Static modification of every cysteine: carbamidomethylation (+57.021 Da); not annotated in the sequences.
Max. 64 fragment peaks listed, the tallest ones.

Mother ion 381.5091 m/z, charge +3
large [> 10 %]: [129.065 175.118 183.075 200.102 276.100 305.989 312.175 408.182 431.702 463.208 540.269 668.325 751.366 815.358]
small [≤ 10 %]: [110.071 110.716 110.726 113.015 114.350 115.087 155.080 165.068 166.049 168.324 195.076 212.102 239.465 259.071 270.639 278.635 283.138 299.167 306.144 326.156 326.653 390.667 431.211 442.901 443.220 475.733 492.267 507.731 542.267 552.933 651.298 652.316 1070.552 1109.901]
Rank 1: GAAQM(+15.99)QPMHR 99%
Elemental formula: C45H75N17O14S2
Precursor mass error: -5.8 ppm
Share of listed intensity explained: 65%
Cleavages seen: 8 of 9
Species: Homo sapiens
Measured neutral mass: 1141.505 Da
Stretches of unproven order: G1-A2
Marked peaks: immonium H = 110.07, b2 = 129.07, y1 = 175.12, b3 = 200.10, y4(2+) = 270.64, int(QM(+15.99)) = 276.10, y2 = 312.18, y5-NH3(2+) = 326.16, y6(2+) = 408.18, y3 = 443.22, y8-CH4SO(2+) = 475.73, y8(2+) = 507.73, y4 = 540.27, y5-NH3 = 651.30, y5 = 668.33, y6-CH4SO = 751.37, y6 = 815.36

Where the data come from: Biological source: Homo sapiens. Fragmentation method: HCD.